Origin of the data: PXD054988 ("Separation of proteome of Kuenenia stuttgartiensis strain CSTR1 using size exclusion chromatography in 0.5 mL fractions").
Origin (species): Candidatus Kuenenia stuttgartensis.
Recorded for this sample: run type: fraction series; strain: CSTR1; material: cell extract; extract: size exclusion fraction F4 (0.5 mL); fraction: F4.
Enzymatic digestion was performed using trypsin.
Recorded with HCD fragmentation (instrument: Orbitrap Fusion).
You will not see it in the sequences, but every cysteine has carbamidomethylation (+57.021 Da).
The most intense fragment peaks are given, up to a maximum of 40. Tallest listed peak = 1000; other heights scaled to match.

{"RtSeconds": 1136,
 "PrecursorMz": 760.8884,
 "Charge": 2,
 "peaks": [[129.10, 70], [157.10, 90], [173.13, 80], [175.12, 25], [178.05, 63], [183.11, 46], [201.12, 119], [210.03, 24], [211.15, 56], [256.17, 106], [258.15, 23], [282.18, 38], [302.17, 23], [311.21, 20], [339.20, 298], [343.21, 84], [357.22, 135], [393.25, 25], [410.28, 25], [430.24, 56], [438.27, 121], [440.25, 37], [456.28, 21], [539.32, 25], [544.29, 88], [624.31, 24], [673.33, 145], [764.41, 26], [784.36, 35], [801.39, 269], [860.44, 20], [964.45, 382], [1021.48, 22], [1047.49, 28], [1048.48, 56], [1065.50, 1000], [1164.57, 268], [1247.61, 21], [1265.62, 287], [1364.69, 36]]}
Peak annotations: y1 +R at 175.12, y3 +PA at 343.21, y4 +S at 430.24, y5 +N at 544.29, y6 +E at 673.33, y7 +Q at 801.39, y8 +Y at 964.45, y9 +T at 1065.50, y10 +V at 1164.57, y11 +T at 1265.62, y12 +V at 1364.69, b2 +GV at 157.10, b3 +V at 256.17, b4 +T at 357.22, b5 +V at 456.28, y7-17 at 784.36, y9-18 at 1047.49, y9-17 at 1048.48, y11-18 at 1247.61, y11-18^2 at 624.31, b4-18 at 339.20, b5-18 at 438.27, b6-18 at 539.32, a2 at 129.10, VT-28 internal at 173.13, VT-18 internal at 183.11, VT internal at 201.12, TVT internal at 302.17
Leading candidate: GVVTVTYQENSPAR
Est. probability: 99%
PTMs: none
Theoretical neutral mass: 1519.7631 Da
Precursor error: -0.5 ppm
Share of listed intensity explained: 91%
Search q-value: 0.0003
Source protein: S-layer protein (KsCSTR_09970, A0A6G7GLF5)
Residues: 1112-1125
Peptide ends: one end was not made by the enzyme